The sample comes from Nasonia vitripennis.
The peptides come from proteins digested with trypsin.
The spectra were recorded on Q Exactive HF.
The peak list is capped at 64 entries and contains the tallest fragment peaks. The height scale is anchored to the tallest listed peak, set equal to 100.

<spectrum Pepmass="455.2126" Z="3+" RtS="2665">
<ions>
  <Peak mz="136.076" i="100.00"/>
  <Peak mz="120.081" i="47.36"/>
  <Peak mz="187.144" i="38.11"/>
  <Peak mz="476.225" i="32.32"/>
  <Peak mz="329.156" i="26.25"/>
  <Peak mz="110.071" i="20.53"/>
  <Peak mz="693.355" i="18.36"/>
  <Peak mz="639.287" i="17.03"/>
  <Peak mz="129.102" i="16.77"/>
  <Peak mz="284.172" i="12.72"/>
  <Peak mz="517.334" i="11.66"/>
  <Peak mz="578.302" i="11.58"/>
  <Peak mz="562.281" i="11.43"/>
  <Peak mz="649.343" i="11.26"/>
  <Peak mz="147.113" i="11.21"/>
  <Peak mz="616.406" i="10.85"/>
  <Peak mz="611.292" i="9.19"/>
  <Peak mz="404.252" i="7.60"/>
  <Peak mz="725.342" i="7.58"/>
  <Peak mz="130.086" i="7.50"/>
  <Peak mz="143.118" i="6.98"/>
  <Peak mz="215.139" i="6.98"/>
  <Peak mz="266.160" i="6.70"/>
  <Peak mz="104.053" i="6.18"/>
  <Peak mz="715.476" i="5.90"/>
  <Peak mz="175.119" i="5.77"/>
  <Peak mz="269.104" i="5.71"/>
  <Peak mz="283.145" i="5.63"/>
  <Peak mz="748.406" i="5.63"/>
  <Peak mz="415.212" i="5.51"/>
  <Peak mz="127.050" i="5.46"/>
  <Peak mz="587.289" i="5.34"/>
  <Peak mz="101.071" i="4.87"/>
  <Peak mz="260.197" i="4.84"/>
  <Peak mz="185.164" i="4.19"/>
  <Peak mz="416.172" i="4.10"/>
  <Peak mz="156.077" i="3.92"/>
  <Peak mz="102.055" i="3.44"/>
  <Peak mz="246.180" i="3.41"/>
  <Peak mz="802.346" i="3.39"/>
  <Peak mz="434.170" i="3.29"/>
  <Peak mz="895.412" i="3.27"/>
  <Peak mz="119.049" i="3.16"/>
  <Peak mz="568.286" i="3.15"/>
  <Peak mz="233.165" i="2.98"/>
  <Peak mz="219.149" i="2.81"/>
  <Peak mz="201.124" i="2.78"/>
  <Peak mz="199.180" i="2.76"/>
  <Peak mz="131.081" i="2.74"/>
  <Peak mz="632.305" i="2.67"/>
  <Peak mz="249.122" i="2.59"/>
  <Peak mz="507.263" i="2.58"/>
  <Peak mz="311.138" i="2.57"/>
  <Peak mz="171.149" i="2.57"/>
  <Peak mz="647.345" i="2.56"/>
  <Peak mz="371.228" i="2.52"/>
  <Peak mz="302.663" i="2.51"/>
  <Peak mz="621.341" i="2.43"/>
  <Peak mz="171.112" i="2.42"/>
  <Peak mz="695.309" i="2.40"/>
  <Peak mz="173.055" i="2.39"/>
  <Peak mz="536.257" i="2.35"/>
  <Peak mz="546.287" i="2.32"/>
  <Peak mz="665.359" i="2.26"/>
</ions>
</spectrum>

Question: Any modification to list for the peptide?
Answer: No, nothing to report.

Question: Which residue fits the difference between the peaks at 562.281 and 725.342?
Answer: Gap 163.061: tyrosine (Y), residue mass 163.063.

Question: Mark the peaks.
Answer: y1 at 147.113, y2 at 284.172, y3 at 415.212, y4 at 562.281, y5 at 725.342, b3 at 329.156, b4 at 476.225, b5 at 639.287, b6 at 802.346, y1-H2O at 129.102, y1-NH3 at 130.086, y2-H2O at 266.160, b3-H2O^2 at 156.077, a5 at 611.292, int. GD at 173.055, int. MH at 269.104, int. FY-CO at 283.145, int. FY at 311.138, int. FMH at 416.172, immonium M at 104.053, immonium H at 110.071, immonium F at 120.081, immonium Y at 136.076

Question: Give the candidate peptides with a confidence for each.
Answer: RGDFYYFMHK, 99%